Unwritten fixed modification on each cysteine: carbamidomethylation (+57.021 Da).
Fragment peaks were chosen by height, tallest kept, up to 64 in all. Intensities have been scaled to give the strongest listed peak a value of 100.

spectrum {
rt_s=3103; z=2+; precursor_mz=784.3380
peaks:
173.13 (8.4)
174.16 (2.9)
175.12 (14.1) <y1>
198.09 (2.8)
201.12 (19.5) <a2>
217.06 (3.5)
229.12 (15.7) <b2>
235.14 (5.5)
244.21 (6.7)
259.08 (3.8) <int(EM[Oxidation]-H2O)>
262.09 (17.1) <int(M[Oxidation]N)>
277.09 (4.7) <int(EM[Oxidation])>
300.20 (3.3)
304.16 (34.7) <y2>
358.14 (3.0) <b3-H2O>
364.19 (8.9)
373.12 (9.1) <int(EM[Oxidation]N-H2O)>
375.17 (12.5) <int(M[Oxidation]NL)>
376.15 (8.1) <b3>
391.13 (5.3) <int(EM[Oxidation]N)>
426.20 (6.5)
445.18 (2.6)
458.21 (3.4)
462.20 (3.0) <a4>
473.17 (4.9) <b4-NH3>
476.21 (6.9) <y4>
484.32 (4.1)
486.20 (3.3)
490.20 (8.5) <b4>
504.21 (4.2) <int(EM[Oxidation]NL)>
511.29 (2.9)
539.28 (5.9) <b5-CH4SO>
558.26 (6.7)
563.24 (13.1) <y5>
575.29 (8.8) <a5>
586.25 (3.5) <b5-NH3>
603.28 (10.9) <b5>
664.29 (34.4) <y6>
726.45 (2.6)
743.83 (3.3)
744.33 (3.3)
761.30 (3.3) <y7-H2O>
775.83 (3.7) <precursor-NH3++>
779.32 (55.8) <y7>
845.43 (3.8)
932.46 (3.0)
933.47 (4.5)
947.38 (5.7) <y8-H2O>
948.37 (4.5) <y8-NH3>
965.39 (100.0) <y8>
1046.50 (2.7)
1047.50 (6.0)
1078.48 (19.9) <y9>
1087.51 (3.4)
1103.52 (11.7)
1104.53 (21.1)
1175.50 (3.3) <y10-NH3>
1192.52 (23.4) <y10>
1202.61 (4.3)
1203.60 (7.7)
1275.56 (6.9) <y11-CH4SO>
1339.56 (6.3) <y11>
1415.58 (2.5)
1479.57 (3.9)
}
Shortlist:
- VEM[Oxidation]NLWDTSGDER: confident, 99%
Modified residues: oxidation on M3 | Elemental formula: C64H98N18O26S | Mass error: -0.4 ppm | Explained intensity: 76% | Backbone bonds with an ion: 10 of 12 | Protein: Rab family GTPase (EHI_040310, A0A8U0WPB0) | Observed mass: 1566.661 Da | Residues the ladder does not order: V1-E2, G10-D11

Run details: The sample analysed here came from Entamoeba histolytica HM-1:IMSS. Conditions of this sample: strain: HM-1:IMSS; material: trophozoites; genotype: HA-EhRacM overexpression; treatment: DSP crosslinking; medium: BIS medium; extract: anti-HA co-immunoprecipitation eluate. Protein digestion was performed with trypsin. MS used: Orbitrap Fusion Lumos.